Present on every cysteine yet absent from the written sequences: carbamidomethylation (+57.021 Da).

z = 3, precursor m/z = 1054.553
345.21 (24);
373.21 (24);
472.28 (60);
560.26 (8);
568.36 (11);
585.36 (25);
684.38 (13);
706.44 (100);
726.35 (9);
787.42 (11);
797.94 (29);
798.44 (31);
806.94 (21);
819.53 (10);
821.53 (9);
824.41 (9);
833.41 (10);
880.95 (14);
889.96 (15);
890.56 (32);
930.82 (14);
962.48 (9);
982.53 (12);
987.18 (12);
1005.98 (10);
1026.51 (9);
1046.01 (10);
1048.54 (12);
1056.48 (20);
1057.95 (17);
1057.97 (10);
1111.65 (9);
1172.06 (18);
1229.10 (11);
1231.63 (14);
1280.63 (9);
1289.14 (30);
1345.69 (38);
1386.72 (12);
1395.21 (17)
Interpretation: not identified
Precursor neutral mass: 3160.637 Da

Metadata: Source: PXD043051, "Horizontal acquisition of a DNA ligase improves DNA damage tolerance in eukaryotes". Organism of origin: Adineta vaga. Recorded for this sample: material: whole animal soluble protein extract. Digest: trypsin. Mass spectrometer used: timsTOF Pro.